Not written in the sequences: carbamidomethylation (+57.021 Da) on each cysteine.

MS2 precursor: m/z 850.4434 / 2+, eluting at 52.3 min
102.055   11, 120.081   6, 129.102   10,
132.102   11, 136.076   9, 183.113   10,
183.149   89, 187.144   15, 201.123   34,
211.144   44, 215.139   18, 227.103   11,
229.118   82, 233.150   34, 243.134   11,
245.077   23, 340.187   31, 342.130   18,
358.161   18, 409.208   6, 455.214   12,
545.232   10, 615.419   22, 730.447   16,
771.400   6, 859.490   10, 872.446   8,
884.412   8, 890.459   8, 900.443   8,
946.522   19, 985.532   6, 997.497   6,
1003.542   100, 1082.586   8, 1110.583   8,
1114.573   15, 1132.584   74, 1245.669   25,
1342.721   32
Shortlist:
- IDEPLEGSEDRIITI, near certain
Modified residues: none; Molecular formula: C73H122N18O28; Calculated monoisotopic mass: 1698.8676 Da; Error: +2.7 ppm; Intensity explained: 86%; Cleavages seen: 11 of 14; Protein match: Heterogeneous nuclear ribonucleoprotein K (HNRNPK, P61978); Residues: 423-437; Taxon: Homo sapiens; Residues whose order the peaks leave open: I1-D2, R11-I13
Peak labels:
- imm E, 102.055
- y1, 132.102
- PL-CO internal, 183.149
- a2, 201.123
- PL internal, 211.144
- y2-H2O, 215.139
- EP internal, 227.103
- b2, 229.118
- y2, 233.150
- LE internal, 243.134
- DE internal, 245.077
- EPL internal, 340.187
- DEP internal, 342.130
- b3, 358.161
- b4, 455.214
- y5, 615.419
- y6, 730.447
- y7, 859.490
- y8, 946.522
- y9-H2O, 985.532
- y9, 1003.542
- y10-H2O, 1114.573
- y10, 1132.584
- y11, 1245.669
- y12, 1342.721

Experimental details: Organism(s): Homo sapiens. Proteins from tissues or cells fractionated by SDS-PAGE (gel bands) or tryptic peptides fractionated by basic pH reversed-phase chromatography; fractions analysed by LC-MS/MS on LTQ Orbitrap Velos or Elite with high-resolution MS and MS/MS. Conditions of this sample: clinical group: histologically normal; time: adult; material: CD4+ T cells; extract: basic reversed-phase peptide fractionation; method: basic reversed-phase fractionation, LTQ Orbitrap Velos; fraction: 19. Fragmentation technique: HCD.